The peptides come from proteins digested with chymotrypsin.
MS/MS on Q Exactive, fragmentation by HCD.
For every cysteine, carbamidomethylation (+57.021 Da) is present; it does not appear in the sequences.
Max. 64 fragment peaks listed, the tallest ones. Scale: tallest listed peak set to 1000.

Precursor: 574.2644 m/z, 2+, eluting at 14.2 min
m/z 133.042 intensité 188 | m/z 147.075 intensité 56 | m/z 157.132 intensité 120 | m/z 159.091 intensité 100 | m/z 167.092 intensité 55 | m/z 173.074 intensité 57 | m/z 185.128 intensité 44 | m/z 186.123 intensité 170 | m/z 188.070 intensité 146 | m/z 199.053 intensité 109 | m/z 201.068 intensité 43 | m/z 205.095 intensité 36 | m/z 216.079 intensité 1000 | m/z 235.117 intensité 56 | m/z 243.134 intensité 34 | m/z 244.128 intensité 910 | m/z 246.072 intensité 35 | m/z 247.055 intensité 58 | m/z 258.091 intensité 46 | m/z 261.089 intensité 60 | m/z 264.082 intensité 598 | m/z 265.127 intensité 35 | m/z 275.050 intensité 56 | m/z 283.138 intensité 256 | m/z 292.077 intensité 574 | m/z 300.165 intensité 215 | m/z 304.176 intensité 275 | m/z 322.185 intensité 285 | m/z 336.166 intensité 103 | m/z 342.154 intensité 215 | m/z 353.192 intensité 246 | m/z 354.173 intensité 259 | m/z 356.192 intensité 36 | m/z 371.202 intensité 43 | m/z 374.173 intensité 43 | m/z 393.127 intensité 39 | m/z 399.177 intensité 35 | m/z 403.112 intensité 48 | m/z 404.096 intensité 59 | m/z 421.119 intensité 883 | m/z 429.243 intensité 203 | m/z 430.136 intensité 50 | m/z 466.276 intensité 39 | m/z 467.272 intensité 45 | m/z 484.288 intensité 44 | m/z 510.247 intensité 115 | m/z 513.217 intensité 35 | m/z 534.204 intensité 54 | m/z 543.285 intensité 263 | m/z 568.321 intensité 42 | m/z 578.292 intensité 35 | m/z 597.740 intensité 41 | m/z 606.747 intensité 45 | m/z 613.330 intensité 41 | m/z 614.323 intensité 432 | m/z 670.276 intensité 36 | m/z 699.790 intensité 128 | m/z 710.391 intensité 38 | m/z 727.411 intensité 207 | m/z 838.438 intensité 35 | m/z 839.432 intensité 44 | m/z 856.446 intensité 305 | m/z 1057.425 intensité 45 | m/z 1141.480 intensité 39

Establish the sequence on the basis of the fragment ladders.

Taking the precursor at m/z 574.2644 with its charge of 2+, we get a neutral mass of 1146.514 Da.

Here is the y series, read from the C-terminus and starting from water plus a proton (19.018):
y1 147.075: +128.057 = Q
y2 244.128: +97.053 = P
y4 429.243: +185.115 = a gap consistent with G + K
y5 543.285: +114.042 = N
y6 614.323: +71.038 = A
y7 727.411: +113.088 = L/I
y8 856.446: +129.035 = E
Last y ion to MH+: 291.08 = a gap consistent with C(+57.02) + M

b ladder, read from the N-terminal end, beginning with a proton (1.007):
b2 292.077: +291.070 = a gap consistent with C(+57.02) + M
b3 421.119: +129.042 = E
b4 534.204: +113.085 = L/I

Sequence with mass gaps: [291.070]ELAN[185.115]PQ. Mass does not tell L from I, so L stands for either.

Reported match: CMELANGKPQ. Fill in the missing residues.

C(cam)M weighs 291.071, for the gap of 291.070.
GK weighs 185.116, for the gap of 185.115.
The peptide's calculated mass is 1146.516 Da.

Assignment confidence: confident, 99%
Assignments:
| m/z | ion |
|---|---|
| 133.04 | a1 |
| 147.08 | y1 |
| 157.13 | int(LA-CO) |
| 185.13 | int(LA) |
| 186.12 | int(GK) |
| 243.13 | int(EL) |
| 244.13 | y2 |
| 261.09 | int(ME) |
| 264.08 | a2 |
| 292.08 | b2 |
| 300.17 | int(NGK) |
| 356.19 | int(LANG) |
| 371.20 | int(ANGK) |
| 374.17 | int(MEL) |
| 393.13 | a3 |
| 403.11 | b3-H2O |
| 421.12 | b3 |
| 429.24 | y4 |
| 534.20 | b4 |
| 543.29 | y5 |
| 614.32 | y6 |
| 727.41 | y7 |
| 838.44 | y8-H2O |
| 856.45 | y8 |